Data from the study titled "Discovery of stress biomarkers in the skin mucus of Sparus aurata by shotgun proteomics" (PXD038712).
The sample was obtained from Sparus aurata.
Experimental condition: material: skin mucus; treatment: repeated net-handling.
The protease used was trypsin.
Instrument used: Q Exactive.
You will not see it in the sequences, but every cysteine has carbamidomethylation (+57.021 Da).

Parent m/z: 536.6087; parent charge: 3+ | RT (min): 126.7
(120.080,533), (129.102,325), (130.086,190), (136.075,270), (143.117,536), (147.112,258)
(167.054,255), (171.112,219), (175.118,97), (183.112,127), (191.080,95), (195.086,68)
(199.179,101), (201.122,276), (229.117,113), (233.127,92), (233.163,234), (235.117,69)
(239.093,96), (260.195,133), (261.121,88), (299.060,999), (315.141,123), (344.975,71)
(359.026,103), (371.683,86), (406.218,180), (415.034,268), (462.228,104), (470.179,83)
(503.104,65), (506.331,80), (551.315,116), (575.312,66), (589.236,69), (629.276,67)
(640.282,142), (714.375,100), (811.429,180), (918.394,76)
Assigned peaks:
  470.179 y4
  640.282 y6
  195.086 b2
  629.276 b5
  315.141 b5^2+
  371.683 b6^2+
  235.117 y2-H2O
  136.075 Imm-Y
Peptide candidates: {"GHYRDILLGLCGPH": 0.90}
Molecular formula: C71H110N22O19S
Share of listed intensity explained: 13%
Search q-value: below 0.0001
Source protein: Annexin (LOC115592787, A0A671XRZ8)
Residues: 333-346
Taxon: Sparus aurata